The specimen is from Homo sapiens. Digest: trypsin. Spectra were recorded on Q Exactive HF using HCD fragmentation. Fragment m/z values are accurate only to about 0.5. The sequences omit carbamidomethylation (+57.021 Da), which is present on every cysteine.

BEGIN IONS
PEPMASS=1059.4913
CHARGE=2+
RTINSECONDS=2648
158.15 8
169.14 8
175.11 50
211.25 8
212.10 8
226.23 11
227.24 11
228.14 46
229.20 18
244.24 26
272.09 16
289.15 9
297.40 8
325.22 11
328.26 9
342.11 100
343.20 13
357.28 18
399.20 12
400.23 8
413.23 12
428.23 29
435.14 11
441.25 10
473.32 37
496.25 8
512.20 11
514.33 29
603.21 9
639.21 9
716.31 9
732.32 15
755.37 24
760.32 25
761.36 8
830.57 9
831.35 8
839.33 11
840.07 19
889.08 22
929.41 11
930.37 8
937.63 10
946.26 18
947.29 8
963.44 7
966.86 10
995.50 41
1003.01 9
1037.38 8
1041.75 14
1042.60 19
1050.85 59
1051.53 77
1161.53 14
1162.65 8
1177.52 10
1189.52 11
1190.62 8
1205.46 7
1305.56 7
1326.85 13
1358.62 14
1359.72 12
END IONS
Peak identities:
- 175.11: y1 +R
- 289.15: y2 +N
- 473.32: y4 +LA
- 716.31: y6 +NE
- 1358.62: y12
- 755.37: y13^2+ +E(na)
- 839.33: y15^2+ +PA
- 889.08: y16^2+ +V
- 1003.01: y18^2+ +NN
- 228.14: b2 +IN
- 342.11: b3 +N
- 441.25: b4 +V
- 760.32: b7 +PAE(na)
- 1189.52: b11
- 158.15: y1-NH3
- 272.09: y2-NH3
- 211.25: b2-NH3
- 325.22: b3-NH3
- 413.23: a4
- 732.32: a7
- 1161.53: a11
- 830.57: y15-H2O^2+ or y7
- 929.41: y8 or b9-NH3
- 1050.85: precursor-H2O^2+
- 761.36: b7 M+1
- 1190.62: b11 M+1
- 1359.72: y12 M+1
ID: INNVPAEGENEVNNELANR + a sodium ion in place of a proton (+21.982 Da) (site open)
Probability: 90%
Neutral mass: 2116.968 Da